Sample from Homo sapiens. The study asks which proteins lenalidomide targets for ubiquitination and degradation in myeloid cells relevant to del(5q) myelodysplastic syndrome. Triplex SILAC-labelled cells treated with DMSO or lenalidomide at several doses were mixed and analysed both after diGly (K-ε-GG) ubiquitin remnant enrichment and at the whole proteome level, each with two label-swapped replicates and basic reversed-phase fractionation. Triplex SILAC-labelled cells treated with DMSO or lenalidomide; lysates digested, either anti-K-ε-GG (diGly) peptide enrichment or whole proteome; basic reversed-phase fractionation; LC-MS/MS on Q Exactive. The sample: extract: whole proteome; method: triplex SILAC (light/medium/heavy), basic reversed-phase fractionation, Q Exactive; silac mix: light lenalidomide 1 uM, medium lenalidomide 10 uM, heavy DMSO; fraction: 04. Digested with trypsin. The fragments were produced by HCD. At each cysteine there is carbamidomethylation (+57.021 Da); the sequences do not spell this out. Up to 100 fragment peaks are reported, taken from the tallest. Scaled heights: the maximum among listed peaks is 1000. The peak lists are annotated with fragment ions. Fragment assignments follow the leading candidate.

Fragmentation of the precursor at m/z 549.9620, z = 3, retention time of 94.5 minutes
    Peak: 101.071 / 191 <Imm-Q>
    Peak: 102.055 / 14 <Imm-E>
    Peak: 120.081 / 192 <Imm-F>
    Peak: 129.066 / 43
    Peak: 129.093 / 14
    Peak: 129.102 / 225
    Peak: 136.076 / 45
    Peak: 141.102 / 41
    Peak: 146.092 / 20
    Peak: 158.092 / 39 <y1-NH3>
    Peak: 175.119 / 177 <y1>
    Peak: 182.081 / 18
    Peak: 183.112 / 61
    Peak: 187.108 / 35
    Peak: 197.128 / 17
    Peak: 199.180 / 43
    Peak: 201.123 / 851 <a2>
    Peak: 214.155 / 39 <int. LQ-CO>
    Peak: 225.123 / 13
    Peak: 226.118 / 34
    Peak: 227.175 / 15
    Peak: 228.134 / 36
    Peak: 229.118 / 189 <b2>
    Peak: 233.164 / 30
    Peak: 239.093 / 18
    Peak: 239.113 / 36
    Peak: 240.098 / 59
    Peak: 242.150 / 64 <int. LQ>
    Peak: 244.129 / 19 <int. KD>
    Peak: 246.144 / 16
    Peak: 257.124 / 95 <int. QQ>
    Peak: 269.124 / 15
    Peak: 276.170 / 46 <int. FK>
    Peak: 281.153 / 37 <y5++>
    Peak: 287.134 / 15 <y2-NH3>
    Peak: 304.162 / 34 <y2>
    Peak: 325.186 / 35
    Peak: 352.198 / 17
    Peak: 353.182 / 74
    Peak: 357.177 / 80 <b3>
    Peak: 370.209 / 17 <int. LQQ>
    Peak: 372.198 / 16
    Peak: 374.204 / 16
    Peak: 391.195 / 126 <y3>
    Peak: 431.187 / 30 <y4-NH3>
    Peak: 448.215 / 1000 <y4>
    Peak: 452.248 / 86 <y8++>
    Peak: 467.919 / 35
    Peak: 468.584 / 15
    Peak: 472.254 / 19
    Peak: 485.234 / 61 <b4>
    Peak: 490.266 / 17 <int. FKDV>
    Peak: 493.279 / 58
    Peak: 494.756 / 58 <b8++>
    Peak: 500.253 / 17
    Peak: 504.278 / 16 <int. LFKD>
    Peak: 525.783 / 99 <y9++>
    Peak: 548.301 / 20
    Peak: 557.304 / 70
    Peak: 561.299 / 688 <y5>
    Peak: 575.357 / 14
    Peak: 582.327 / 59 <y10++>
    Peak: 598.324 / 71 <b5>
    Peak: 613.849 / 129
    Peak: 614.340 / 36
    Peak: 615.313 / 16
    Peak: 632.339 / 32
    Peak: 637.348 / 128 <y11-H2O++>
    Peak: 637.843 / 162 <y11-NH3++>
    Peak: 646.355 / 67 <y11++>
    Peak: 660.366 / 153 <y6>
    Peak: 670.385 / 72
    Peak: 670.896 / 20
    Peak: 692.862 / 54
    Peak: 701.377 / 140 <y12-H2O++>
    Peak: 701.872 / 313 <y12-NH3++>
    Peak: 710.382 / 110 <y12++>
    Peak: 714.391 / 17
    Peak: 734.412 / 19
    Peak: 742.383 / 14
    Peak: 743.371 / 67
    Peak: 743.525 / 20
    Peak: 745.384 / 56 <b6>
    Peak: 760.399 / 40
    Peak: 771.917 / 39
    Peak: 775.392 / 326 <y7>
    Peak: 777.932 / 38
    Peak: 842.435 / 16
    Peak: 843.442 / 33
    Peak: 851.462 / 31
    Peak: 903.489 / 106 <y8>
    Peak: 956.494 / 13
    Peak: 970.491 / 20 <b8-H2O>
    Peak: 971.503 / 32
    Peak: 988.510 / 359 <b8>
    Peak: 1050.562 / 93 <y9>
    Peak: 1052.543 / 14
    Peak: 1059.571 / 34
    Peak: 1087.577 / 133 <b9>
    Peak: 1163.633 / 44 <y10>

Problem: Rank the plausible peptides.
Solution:
* DLQQLFKDVLGSER | very high, 99%

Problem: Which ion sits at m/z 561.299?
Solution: The peak at m/z 561.299 is the ion y5, which here means the last 5 residues (LGSER), charge 1+.

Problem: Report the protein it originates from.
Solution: Histone-lysine N-methyltransferase 2D (KMT2D, O14686), residues 1890 to 1903.

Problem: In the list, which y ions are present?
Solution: y1, y2, y3, y4, y5, y6, y7, y8, y9, y10, y11 and y12.

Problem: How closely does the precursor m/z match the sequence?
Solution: The m/z should be 549.9615 in theory, so the error is +0.8 ppm.